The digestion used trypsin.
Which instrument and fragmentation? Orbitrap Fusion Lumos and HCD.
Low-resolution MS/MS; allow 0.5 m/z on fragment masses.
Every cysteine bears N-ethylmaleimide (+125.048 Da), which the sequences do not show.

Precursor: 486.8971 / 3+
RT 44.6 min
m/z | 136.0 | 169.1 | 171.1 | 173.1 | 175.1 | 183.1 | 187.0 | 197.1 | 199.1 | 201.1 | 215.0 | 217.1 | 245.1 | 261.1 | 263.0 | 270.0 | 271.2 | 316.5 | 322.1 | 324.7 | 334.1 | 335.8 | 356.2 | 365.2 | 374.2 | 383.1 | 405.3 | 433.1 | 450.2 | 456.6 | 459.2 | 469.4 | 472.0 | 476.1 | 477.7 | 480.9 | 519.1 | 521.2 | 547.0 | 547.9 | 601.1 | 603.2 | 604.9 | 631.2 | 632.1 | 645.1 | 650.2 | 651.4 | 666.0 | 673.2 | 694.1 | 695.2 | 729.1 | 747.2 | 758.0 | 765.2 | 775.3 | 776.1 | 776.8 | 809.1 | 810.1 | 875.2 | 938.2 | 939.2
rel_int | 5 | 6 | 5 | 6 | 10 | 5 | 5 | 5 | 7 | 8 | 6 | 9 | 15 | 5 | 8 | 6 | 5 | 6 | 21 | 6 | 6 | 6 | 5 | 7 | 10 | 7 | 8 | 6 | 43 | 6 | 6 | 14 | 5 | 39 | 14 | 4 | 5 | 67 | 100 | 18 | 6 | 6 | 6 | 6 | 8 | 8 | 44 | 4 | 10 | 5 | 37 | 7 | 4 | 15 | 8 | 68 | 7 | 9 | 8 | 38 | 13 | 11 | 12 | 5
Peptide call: RFGDAFDEAQFR
Est. probability: 0.99
Other contenders: none in contention
Monoisotopic mass: 1457.6688 Da
Mass error: +0.5 ppm
Matched intensity: 67%
Cleavages seen: 8 of 11
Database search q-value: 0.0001
Neutral mass: 1457.669 Da
Fragment ions:
y1	175.1
y2	322.1
y6-H2O++	374.2
y6++	383.1
y3-NH3	433.1
y3	450.2
y7++	456.6
b4-NH3	459.2
b8++	469.4
b4	476.1
y4	521.2
b5	547.0
b5 M+1	547.9
y5	650.2
b6	694.1
b6 M+1	695.2
y6-H2O	747.2
y6	765.2
b7	809.1
b7 M+1	810.1
b8	938.2
b8 M+1	939.2